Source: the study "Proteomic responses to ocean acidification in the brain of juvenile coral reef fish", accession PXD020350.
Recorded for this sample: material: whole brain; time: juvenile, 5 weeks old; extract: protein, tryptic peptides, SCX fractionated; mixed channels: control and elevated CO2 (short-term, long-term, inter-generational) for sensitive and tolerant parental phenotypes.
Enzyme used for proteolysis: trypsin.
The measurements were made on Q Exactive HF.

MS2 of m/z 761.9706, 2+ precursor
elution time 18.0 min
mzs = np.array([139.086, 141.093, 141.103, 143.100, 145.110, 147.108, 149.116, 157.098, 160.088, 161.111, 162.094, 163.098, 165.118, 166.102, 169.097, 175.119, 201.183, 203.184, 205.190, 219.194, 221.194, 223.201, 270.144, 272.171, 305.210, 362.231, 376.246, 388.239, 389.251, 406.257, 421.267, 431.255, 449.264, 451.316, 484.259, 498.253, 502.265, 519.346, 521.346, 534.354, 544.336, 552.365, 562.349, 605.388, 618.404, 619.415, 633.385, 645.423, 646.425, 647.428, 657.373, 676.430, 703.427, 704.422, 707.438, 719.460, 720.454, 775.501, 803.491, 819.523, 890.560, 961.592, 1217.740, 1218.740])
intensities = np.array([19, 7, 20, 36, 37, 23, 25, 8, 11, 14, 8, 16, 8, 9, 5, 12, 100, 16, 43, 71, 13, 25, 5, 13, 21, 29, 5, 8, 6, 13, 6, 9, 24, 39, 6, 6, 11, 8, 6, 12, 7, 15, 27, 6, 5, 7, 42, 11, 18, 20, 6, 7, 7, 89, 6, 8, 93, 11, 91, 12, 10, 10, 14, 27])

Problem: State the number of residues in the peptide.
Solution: The peptide is 10 residues long.

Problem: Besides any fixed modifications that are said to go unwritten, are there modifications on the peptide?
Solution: Yes, the following: an iTRAQ 8-plex tag on the N-terminus and an iTRAQ 8-plex tag on K10.

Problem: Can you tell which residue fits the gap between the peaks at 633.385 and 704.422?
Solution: Between the peaks lies a gap of 71.037, matching alanine (A), for which the residue mass is 71.037.

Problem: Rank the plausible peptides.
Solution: [iTRAQ8plex]-GSLAAVPATK[iTRAQ8plex] 99%

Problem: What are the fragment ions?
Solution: [(141.103, "int PA-CO"), (169.097, "int PA"), (270.144, "int PAT"), (305.210, "cleaved tag"), (362.231, "b(1)"), (421.267, "a(2)"), (431.255, "b(2)-H2O"), (449.264, "b(2)"), (451.316, "y(1)"), (534.354, "a(3)"), (544.336, "b(3)-H2O"), (552.365, "y(2)"), (562.349, "b(3)"), (605.388, "y(3)-H2O"), (633.385, "b(4)"), (676.430, "a(5)"), (703.427, "y(4)-NH3"), (704.422, "b(5)"), (720.454, "y(4)"), (775.501, "a(6)"), (803.491, "b(6)"), (819.523, "y(5)"), (890.560, "y(6)"), (961.592, "y(7)")]

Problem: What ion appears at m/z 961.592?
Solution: At m/z 961.592: y(7), corresponding to the last 7 residues (AAVPATK), charge 1+.

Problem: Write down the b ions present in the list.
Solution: b1, b2, b3, b4, b5 and b6.